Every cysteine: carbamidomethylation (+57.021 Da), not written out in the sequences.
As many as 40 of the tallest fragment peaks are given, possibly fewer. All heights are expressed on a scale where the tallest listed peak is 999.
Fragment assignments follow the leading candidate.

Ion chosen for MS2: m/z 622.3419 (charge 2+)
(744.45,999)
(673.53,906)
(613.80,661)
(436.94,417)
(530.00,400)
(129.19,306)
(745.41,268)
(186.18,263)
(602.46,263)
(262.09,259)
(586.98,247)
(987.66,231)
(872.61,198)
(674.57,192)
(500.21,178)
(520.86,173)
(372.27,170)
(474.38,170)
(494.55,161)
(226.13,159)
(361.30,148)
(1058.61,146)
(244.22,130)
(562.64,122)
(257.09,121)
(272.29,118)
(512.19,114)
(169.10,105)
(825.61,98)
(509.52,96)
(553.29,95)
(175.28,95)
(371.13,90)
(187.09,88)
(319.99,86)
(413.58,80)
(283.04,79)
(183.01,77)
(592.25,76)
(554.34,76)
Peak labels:
169.10  b2-NH3
175.28  y1
186.18  b2
244.22  y2-H2O
257.09  b3
262.09  y2
361.30  y3
372.27  b4
436.94  y8(2+)
474.38  y4
494.55  y9(2+)
500.21  b5
520.86  y10-H2O(2+)
530.00  y10(2+)
553.29  b6-H2O
586.98  y11(2+)
602.46  y5
613.80  prec-H2O(2+)
673.53  y6
674.57  y6 isotope
744.45  y7
745.41  y7 isotope
872.61  y8
987.66  y9
1058.61  y10
Sequences that fit:
1. ANADKAAQLVSR | secure
Modifications: none
Backbone bonds with an ion: 11 of 11
Source protein: S-methyl-5'-thioadenosine phosphorylase (mtnP, A0AAX3WB10)
Position in protein: 231-242

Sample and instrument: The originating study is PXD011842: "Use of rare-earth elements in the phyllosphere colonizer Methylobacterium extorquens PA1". Source organism: Methylorubrum extorquens PA1. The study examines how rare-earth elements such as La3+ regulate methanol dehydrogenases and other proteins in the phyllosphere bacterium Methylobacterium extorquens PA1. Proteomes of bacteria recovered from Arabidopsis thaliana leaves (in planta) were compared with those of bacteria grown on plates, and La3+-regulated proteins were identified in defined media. Experimental condition: strain: PA1; material: bacterial cells. Peptides were generated by digestion with trypsin. How were the spectra acquired? On Orbitrap Fusion, using HCD. Fragment m/z values are accurate only to about 0.5.